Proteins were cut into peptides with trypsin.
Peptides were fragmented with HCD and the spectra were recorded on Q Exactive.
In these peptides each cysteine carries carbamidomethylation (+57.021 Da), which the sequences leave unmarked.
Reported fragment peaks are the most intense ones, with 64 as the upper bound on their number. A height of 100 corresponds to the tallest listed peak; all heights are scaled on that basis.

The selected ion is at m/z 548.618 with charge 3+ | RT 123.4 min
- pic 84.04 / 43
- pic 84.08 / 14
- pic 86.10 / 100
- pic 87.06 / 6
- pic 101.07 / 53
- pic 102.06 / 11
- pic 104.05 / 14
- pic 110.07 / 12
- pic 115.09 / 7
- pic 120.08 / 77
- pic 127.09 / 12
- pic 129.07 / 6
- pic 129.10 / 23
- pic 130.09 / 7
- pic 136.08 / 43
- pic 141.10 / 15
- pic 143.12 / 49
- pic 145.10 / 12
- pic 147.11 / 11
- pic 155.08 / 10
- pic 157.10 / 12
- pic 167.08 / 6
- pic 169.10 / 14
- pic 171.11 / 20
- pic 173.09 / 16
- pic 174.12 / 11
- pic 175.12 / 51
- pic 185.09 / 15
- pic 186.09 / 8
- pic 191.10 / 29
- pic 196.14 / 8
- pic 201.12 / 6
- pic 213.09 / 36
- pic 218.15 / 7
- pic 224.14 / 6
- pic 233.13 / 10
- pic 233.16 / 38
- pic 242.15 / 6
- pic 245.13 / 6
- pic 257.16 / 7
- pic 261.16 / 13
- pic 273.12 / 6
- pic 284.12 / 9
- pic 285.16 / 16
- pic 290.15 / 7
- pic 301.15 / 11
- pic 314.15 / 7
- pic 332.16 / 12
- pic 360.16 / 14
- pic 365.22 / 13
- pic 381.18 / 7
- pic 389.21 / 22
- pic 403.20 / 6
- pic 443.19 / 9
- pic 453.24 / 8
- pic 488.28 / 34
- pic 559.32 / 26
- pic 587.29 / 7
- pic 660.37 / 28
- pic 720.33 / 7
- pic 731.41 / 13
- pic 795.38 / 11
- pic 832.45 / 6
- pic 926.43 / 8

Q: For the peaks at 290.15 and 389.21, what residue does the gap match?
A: Observed difference: 99.06. Matching residue: valine (V). Residue mass: 99.07.

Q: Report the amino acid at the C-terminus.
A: R, arginine.

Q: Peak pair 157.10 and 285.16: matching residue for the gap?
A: Between the peaks lies a gap of 128.06, matching glutamine (Q), for which the residue mass is 128.06.

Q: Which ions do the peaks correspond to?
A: y1+ +R at 175.12; y2+ +D at 290.15; y3+ +V at 389.21; y4+ +V at 488.28; y5+ +A at 559.32; y6+ +T at 660.37; y7+ +A at 731.41; y8+ +T at 832.45; b2+ +VG at 157.10; b3+ +Q at 285.16; b5+ +PA at 453.24; y2-NH3+ at 273.12; y11-H2O++ at 587.29; a2+ at 129.10; a3+ at 257.16; int. APD at 284.12; int. PDF at 360.16; int. PAPD at 381.18; imm Q-NH3 at 84.04; imm Q at 101.07; imm F at 120.08

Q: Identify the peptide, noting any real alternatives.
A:
1. VGQPAPDFTATAVVDR	99%